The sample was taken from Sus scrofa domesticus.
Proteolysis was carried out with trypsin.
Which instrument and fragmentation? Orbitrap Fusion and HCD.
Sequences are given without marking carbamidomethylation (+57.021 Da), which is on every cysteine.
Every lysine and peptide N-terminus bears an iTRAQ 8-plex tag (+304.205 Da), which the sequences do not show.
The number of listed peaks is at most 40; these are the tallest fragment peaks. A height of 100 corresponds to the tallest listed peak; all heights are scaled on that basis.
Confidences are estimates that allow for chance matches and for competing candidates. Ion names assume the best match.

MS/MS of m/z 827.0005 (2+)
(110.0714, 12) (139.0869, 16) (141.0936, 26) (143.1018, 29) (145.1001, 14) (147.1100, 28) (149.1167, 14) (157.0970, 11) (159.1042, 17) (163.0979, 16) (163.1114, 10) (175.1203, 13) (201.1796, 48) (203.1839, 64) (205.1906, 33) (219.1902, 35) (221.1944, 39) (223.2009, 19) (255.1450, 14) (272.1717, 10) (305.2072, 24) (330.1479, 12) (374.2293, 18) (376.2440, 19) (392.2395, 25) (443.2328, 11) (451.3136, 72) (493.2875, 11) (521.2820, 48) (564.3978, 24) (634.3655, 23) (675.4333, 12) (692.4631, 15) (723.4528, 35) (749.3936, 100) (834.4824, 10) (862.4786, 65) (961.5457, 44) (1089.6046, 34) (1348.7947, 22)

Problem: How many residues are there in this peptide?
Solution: It contains 9 residues.

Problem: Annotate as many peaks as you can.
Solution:
451.3136 y1 +K
564.3978 y2 +I
692.4631 y3 +Q
392.2395 b1 +S
521.2820 b2 +E
634.3655 b3 +I
749.3936 b4 +D
862.4786 b5 +L
961.5457 b6 +V
1089.6046 b7 +Q
675.4333 y3-NH3
493.2875 a2
834.4824 a5

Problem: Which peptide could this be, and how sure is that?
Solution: SEIDLVQIK
ID confidence: confident, 99%
Other contenders: nothing close

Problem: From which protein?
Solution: Annexin (ANXA7, A0A8D1H0T0), residues 525 to 533.

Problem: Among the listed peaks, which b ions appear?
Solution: b1, b2, b3, b4, b5, b6 and b7.

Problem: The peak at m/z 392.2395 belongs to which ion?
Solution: At m/z 392.2395: b1, corresponding to the first residue (S), charge 1+.

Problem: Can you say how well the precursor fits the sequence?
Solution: The deviation from the calculated m/z of 827.0058 is -6.4 ppm.